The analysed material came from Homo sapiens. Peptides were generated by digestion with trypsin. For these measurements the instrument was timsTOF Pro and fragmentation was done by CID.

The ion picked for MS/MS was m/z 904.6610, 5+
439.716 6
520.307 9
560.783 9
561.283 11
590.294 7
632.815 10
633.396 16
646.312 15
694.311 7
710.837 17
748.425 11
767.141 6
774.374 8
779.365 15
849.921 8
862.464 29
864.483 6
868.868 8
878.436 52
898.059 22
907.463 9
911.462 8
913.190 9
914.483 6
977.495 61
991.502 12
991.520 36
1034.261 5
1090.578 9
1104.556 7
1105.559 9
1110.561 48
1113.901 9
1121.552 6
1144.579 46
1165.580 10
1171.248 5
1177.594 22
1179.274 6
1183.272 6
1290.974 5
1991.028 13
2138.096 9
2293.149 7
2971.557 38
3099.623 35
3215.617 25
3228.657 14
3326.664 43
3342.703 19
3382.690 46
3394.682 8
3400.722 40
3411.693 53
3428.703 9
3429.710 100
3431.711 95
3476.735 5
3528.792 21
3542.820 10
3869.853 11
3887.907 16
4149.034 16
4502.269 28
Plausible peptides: unknown